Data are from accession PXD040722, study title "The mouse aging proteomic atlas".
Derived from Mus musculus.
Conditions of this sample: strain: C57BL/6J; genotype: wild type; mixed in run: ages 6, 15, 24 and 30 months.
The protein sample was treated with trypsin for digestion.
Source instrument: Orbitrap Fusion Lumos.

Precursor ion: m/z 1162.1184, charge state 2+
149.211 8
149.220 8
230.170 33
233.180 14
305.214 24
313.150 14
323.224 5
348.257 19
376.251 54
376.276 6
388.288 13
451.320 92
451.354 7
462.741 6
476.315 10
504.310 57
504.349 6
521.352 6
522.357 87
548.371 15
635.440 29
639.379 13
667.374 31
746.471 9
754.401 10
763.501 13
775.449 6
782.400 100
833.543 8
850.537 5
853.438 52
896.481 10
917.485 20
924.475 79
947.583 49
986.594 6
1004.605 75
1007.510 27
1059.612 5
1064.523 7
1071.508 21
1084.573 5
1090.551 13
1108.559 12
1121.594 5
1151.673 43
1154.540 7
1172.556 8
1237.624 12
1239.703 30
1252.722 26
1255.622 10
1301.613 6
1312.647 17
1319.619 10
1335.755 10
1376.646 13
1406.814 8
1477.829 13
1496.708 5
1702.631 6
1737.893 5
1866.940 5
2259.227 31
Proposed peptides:
1. [TMTpro]-AQYDAAM[Oxidation]TFGPSQIAK[TMTpro] - almost certain, 99%
Modified residues: a TMTpro tag on the N-terminus, oxidation on M7 and a TMTpro tag on K16; Calculated mass: 2322.2175 Da; Intensity explained: 78%; Cleavages seen: 15 of 15; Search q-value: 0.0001; Source protein: Arylsulfatase A (Arsa, P50428); Protein positions: 463-478; Species: Mus musculus; Observed mass: 2322.222 Da; Order not fixed by the main ion series: none
What each peak is:
mz,ion
305.214,whole tag
313.150,internal PSQ
348.257,a1+
376.251,b1+
451.320,y1+
476.315,a2+
504.310,b2+
504.349,y2-H2O+
522.357,y2+
635.440,y3+
639.379,a3+
667.374,b3+
746.471,y4-NH3+
754.401,a4+
763.501,y4+
782.400,b4+
850.537,y5+
853.438,b5+
896.481,a6+
924.475,b6+
947.583,y6+
986.594,y7-H2O+
1004.605,y7+
1007.510,b7-CH4SO+
1071.508,b7+
1108.559,b8-CH4SO+
1151.673,y8+
1154.540,b8-H2O+
1172.556,b8+
1252.722,y9+
1255.622,b9-CH4SO+
1301.613,b9-H2O+
1312.647,b10-CH4SO+
1319.619,b9+
1335.755,y10-CH4SO+
1376.646,b10+
1477.829,y12-CH4SO+